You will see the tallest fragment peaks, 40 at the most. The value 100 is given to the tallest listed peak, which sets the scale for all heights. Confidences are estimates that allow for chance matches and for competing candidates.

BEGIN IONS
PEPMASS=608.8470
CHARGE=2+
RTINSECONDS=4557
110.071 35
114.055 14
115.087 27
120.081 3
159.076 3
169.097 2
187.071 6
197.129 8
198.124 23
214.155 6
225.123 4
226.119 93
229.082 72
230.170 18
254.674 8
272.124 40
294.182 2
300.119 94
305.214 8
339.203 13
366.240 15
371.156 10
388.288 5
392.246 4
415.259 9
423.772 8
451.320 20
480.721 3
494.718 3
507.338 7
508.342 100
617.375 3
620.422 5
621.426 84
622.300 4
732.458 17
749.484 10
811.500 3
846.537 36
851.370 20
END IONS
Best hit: (+42.01)-ADAAPQLGK(+304.21) [near certain, 99%]
Monoisotopic mass: 1215.6784 Da; Precursor error: +0.9 ppm; Intensity explained: 78%; Bond coverage: 8 of 8; Neutral mass: 1215.679 Da; Order not fixed by the main ion series: none
Fragment annotation: {"b1": 114.06, "int DA-CO": 159.08, "int AP": 169.10, "int DA": 187.07, "int PQ-CO": 198.12, "int PQ": 226.12, "b2": 229.08, "a3": 272.12, "b3": 300.12, "whole tag": 305.21, "int PQL": 339.20, "b4": 371.16, "y5-NH3++": 415.26, "y5++": 423.77, "y1": 451.32, "y2": 508.34, "y3": 621.43, "y4-NH3": 732.46, "y4": 749.48, "y5": 846.54}

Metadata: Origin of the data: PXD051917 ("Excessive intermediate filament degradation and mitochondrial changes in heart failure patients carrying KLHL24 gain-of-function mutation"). The sample is from Homo sapiens. For digestion, trypsin was used. Which instrument and fragmentation? Orbitrap Exploris 480 and HCD.